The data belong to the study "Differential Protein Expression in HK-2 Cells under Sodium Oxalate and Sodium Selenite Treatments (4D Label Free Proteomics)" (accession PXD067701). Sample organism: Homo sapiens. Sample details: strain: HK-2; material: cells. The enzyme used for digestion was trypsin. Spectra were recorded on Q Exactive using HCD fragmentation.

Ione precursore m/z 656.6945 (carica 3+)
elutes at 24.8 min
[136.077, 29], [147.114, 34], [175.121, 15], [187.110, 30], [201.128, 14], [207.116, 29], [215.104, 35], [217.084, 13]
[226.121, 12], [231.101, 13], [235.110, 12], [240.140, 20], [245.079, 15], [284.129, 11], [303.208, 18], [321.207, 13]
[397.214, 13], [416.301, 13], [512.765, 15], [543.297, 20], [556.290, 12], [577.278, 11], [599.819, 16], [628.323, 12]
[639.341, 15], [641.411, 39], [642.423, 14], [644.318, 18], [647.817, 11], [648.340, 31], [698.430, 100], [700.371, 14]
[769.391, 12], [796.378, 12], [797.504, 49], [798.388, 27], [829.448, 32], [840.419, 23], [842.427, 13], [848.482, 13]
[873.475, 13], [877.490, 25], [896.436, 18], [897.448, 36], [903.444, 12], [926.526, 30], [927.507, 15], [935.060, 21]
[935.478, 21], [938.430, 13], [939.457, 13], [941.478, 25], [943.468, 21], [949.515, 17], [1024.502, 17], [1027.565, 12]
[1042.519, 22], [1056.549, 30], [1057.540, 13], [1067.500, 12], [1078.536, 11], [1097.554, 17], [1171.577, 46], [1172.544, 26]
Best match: VDATRPEATTEVGPQIGVK, very strong
Modifications: none
Intensity explained: 43%
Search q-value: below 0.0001
Order not shown by the fragments: V1-D2, A3-R5, P6-E7, P14-I16, G17-V18
Peak identities:
[136.077, 29] "?", [147.114, 34] "y1", [175.121, 15] "?", [187.110, 30] "a2", [201.128, 14] "?", [207.116, 29] "?", [215.104, 35] "b2", [217.084, 13] "?"
[226.121, 12] "?", [231.101, 13] "?", [235.110, 12] "?", [240.140, 20] "?", [245.079, 15] "?", [284.129, 11] "?", [303.208, 18] "y3", [321.207, 13] "y6++"
[397.214, 13] "?", [416.301, 13] "?", [512.765, 15] "b10-H2O++", [543.297, 20] "b5", [556.290, 12] "?", [577.278, 11] "b11-H2O++", [599.819, 16] "?", [628.323, 12] "?"
[639.341, 15] "?", [641.411, 39] "y6", [642.423, 14] "?", [644.318, 18] "?", [647.817, 11] "?", [648.340, 31] "?", [698.430, 100] "y7", [700.371, 14] "?"
[769.391, 12] "b7", [796.378, 12] "?", [797.504, 49] "y8", [798.388, 27] "?", [829.448, 32] "?", [840.419, 23] "b8", [842.427, 13] "?", [848.482, 13] "?"
[873.475, 13] "?", [877.490, 25] "y17++", [896.436, 18] "?", [897.448, 36] "?", [903.444, 12] "?", [926.526, 30] "y9", [927.507, 15] "?", [935.060, 21] "?"
[935.478, 21] "?", [938.430, 13] "?", [939.457, 13] "?", [941.478, 25] "b9", [943.468, 21] "?", [949.515, 17] "?", [1024.502, 17] "b10-H2O", [1027.565, 12] "y10"
[1042.519, 22] "b10", [1056.549, 30] "?", [1057.540, 13] "?", [1067.500, 12] "?", [1078.536, 11] "?", [1097.554, 17] "?", [1171.577, 46] "b11", [1172.544, 26] "?"